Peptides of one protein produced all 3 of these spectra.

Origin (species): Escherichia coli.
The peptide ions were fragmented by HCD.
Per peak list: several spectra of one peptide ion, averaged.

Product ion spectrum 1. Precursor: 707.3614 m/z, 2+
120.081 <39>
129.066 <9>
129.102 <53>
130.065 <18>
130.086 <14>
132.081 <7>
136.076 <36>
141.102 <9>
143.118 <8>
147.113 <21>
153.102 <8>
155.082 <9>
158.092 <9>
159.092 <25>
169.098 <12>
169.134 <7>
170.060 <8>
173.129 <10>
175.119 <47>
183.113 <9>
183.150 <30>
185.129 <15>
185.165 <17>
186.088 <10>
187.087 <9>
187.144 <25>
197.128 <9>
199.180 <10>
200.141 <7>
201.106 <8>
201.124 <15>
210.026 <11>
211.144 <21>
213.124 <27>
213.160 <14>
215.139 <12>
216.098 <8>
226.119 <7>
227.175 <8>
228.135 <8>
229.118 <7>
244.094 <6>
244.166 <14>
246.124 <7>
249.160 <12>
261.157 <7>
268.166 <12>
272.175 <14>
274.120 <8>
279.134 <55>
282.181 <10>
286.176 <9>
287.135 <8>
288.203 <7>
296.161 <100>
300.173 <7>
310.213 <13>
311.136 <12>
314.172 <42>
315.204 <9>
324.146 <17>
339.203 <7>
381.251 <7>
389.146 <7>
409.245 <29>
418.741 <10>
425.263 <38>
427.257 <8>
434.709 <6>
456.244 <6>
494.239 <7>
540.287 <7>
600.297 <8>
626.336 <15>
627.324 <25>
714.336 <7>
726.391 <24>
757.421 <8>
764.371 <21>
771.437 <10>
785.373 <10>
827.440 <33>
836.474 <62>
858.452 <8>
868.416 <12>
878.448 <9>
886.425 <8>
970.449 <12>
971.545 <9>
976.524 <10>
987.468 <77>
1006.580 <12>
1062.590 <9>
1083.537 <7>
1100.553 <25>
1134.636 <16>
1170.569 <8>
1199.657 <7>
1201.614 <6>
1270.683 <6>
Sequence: [+27.9949]-ALTIC[+57.0215]TVSDHIR
Est. probability: 0.95
Alternatives: none
Marked peaks: 296.161 = b(3)-18, 987.468 = y(8), 175.119 = y(1), 314.172 = b(3), 425.263 = y(3), 827.440 = y(7), 409.245 = b(4)-18, 213.124 = b(2), 627.324 = y(5), 1100.553 = y(9), 726.391 = y(6), 185.129 = a(2), 970.449 = y(8)-17, 286.176 = a(3), 158.092 = y(1)-17, 427.257 = b(4), 1083.537 = y(9)-17, 494.239 = y(8)^2, 288.203 = y(2), 540.287 = y(4)

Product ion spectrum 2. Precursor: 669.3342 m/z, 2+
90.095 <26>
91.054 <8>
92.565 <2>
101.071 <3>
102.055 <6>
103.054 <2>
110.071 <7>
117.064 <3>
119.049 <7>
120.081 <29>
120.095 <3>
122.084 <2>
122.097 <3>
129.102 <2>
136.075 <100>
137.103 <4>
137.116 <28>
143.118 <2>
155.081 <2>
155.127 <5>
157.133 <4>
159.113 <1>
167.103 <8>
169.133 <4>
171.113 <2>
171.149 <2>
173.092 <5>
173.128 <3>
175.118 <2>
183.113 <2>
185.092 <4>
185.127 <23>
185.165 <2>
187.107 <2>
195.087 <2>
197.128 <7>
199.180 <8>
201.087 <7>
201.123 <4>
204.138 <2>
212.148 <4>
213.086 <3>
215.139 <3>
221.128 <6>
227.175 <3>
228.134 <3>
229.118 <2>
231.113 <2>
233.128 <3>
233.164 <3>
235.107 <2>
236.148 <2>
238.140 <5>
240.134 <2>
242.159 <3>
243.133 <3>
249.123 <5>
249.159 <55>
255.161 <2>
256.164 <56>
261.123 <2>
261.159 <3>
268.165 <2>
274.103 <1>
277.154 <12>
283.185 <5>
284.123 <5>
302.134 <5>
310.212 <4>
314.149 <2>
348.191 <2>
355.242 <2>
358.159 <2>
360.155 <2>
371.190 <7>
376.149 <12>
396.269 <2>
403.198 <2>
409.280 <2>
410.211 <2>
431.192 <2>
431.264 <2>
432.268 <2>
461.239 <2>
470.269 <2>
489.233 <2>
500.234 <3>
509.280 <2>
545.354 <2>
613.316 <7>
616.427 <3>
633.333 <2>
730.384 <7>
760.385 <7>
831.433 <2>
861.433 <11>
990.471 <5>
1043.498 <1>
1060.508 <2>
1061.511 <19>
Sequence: YIAETFLEDAR[+10.0083]
Est. probability: 0.99
Alternatives: none
Marked peaks: 136.075 = Imm-Y, 256.164 = y(2), 249.159 = a(2), 120.081 = Imm-F, 185.127 = y(1), 1061.511 = y(9), 277.154 = b(2), 861.433 = y(7), 760.385 = y(6), 613.316 = y(5), 371.190 = y(3), 201.087 = internal-AE, 221.128 = internal-TF-28, 102.055 = Imm-E, 302.134 = internal-AET, 284.123 = internal-AET-18, 173.092 = internal-AE-28, 990.471 = y(8), 249.123 = internal-TF, 233.164 = internal-FL-28, 215.139 = internal-LE-28, 243.133 = internal-LE, 261.159 = internal-FL, 500.234 = y(4), 348.191 = b(3), 231.113 = internal-TF-18, 358.159 = internal-LED, 1043.498 = y(9)-18

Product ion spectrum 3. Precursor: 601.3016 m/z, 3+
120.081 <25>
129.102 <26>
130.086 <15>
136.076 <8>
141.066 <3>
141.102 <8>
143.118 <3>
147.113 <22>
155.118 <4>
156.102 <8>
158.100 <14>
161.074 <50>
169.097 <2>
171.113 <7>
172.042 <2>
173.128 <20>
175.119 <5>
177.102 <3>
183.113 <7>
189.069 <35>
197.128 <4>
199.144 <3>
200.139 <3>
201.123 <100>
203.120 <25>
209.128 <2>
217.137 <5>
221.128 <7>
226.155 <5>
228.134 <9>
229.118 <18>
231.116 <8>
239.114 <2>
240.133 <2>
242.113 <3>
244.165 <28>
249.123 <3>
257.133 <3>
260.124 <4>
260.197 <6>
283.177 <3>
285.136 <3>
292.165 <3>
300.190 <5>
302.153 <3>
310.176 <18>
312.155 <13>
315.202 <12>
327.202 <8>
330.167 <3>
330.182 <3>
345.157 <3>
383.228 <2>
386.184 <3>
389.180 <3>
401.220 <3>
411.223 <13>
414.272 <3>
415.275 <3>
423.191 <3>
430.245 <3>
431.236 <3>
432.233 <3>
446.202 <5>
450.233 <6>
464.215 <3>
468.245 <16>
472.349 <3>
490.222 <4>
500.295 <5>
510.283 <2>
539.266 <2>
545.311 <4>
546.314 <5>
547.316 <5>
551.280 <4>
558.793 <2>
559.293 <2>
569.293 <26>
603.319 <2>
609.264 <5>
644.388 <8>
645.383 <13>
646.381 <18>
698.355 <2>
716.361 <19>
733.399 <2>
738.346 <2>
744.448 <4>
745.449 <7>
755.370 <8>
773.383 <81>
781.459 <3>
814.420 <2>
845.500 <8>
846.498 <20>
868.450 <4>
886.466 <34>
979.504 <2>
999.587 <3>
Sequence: EVNNVRGM[+15.9949]LGFTGTYK
Est. probability: 0.99
Alternatives: none
Marked peaks: 201.123 = a(2), 773.383 = y(7), 886.466 = y(8), 129.102 = y(1)-18, 569.293 = y(5), 120.081 = Imm-F, 147.113 = y(1), 716.361 = y(6), 229.118 = b(2), 310.176 = y(2), 468.245 = y(4), 130.086 = y(1)-17, 411.223 = y(3), 755.370 = y(7)-18, 136.076 = Imm-Y, 231.116 = internal-FT-18, 221.128 = internal-FT-28, 171.113 = internal-LG, 450.233 = y(4)-18, 260.124 = internal-TGT, 551.280 = y(5)-18, 868.450 = y(8)-18, 249.123 = internal-FT, 143.118 = internal-LG-28, 242.113 = internal-TGT-18, 292.165 = y(2)-18, 423.191 = internal-TGTY, 738.346 = b(14)-17^2, 698.355 = y(6)-18

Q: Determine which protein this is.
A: Purine nucleoside phosphorylase DeoD-type (deoD, P0ABP8).

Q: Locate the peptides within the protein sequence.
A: YIAETFLEDAR (28-38), EVNNVRGMLGFTGTYK (39-54), ALTICTVSDHIR (197-208).

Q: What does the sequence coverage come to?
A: 39 of 239 residues (16%).